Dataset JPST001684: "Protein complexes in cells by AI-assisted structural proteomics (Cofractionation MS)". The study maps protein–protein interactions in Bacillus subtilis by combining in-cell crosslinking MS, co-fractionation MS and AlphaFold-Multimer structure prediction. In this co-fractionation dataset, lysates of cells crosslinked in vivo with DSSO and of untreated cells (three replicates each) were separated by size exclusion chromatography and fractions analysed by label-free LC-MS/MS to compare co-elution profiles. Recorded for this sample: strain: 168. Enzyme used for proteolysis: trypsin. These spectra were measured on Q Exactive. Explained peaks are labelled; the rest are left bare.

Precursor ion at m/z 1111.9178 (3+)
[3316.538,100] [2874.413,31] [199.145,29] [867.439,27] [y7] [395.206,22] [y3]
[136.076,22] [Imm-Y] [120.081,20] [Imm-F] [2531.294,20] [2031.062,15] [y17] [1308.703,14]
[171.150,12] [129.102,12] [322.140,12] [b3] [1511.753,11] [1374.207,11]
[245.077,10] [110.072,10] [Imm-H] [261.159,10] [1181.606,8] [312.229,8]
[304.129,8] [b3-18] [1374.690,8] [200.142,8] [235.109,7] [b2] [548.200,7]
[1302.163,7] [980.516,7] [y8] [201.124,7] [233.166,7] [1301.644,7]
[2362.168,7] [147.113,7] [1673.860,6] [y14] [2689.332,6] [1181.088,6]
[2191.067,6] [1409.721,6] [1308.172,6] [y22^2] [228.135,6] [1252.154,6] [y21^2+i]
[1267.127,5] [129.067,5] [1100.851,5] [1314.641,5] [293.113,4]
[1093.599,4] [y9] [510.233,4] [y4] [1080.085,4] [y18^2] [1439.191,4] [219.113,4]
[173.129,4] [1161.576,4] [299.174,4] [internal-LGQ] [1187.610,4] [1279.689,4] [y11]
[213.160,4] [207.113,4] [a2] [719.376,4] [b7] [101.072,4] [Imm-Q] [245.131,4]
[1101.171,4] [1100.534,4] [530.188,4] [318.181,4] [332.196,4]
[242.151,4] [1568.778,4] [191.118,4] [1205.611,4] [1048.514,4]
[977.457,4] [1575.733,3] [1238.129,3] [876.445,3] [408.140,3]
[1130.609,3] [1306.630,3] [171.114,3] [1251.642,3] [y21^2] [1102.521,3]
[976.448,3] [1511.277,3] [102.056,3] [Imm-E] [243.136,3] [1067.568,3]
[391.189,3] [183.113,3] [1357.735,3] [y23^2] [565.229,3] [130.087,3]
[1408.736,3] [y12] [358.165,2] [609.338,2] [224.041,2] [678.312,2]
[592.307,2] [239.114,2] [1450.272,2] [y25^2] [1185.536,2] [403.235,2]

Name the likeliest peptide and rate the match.
* AYSLGQVIEDVKPFIHQESVIIPFLN[Deamidated]GYR | 0.99

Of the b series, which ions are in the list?
b2, b3 and b7.

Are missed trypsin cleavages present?
No, none.

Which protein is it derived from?
Uncharacterized oxidoreductase YkpB (ykpB, O31717), residues 76 to 104.